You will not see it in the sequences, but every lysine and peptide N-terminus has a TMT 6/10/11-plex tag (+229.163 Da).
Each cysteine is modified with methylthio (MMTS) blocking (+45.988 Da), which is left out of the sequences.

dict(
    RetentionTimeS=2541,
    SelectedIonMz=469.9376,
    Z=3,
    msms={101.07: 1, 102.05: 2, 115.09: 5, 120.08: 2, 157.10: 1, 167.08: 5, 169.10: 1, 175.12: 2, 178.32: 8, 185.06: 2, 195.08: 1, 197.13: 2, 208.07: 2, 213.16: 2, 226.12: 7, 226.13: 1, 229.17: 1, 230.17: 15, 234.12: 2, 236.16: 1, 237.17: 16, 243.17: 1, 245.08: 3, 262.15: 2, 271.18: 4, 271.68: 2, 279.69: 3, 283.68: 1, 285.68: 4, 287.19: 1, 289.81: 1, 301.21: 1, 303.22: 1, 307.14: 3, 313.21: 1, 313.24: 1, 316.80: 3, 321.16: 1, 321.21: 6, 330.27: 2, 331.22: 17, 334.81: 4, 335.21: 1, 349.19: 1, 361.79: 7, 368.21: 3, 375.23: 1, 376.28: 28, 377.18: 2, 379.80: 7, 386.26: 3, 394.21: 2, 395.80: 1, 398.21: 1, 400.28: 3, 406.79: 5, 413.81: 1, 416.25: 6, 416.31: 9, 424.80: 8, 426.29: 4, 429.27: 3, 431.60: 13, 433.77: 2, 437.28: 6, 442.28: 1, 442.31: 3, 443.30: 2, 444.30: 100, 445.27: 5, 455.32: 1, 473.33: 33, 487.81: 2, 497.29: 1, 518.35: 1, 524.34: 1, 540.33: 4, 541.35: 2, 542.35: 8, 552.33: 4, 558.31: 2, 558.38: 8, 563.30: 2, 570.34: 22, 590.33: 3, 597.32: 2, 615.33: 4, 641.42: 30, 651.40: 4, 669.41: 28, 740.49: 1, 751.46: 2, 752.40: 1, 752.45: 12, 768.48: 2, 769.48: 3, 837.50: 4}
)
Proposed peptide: TLPQVS[Phospho]PK - 99%
Mods: phosphorylation on S6; Share of listed intensity explained: 59%; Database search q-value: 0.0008; Organism: Mus musculus; Measured neutral mass: 1406.791 Da
Peak annotations: 444.30 = b_2; 473.33 = y_2; 641.42 = y_4-H3PO4; 669.41 = b_4; 376.28 = y_1; 331.22 = b_1; 237.17 = y_2 2+; 230.17 = intact tag; 416.31 = a_2; 542.35 = y_3-H3PO4; 226.12 = internal PQ; 437.28 = prec-H3PO4 3+; 321.21 = y_4-H3PO4 2+; 837.50 = b_6-H3PO4; 651.40 = b_4-H2O; 426.29 = b_2-H2O; 769.48 = y_5-H3PO4; 768.48 = b_5; 433.77 = y_6-H3PO4 2+; 541.35 = b_3; 271.68 = y_3-H3PO4 2+; 303.22 = a_1; 740.49 = a_5; 101.07 = immonium Q

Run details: organism=Mus musculus. Experimental condition: strain: C57BL/6J; material: quadriceps muscle; extract: TiO2 phosphopeptide enrichment (acetyl-lysine flow-through); sex: female; mixed groups: young, aged, aged + Corylin, pooled reference. Digestion protease: trypsin. Which instrument? Orbitrap Fusion Lumos.